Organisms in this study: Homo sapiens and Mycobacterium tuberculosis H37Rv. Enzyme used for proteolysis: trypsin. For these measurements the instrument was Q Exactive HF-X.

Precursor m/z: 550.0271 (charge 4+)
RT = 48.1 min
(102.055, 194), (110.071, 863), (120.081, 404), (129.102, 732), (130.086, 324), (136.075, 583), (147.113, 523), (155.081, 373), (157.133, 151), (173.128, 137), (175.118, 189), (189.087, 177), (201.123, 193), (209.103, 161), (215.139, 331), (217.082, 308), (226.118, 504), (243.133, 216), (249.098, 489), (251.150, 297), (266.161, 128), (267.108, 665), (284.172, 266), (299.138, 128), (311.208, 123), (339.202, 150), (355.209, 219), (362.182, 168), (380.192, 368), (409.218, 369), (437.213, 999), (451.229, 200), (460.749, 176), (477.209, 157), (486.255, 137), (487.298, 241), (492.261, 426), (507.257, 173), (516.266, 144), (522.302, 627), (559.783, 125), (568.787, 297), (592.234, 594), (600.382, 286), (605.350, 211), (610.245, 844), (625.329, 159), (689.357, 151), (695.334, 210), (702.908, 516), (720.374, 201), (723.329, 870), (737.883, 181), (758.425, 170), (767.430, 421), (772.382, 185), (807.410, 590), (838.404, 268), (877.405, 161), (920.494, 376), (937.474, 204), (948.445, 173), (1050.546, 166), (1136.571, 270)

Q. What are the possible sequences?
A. EHLDDLPGALSELSDLHAHK (very strong)

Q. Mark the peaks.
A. 102.055 = a1; 110.071 = imm. H; 129.102 = y1-H2O; 130.086 = y1-NH3; 147.113 = y1; 155.081 = int(PG); 173.128 = int(LS-CO); 189.087 = int(SE-CO); 201.123 = int(LS); 209.103 = int(HA); 215.139 = int(EL-CO); 217.082 = int(SE); 226.118 = int(PGA); 243.133 = int(EL); 249.098 = b2-H2O; 251.150 = int(HL); 266.161 = y2-H2O; 267.108 = b2; 284.172 = y2; 339.202 = int(LPGA); 355.209 = y3; 362.182 = b3-H2O; 380.192 = b3; 437.213 = int(DLHA); 460.749 = y8 2+; 477.209 = b4-H2O; 492.261 = y4; 516.266 = y9-H2O 2+; 559.783 = y10-H2O 2+; 568.787 = y10 2+; 592.234 = b5-H2O; 605.350 = y5; 610.245 = b5; 625.329 = y11 2+; 689.357 = y13 2+; 695.334 = a6; 720.374 = y6; 723.329 = b6; 737.883 = y14 2+; 807.410 = y7; 877.405 = b8; 920.494 = y8; 948.445 = b9; 1136.571 = y10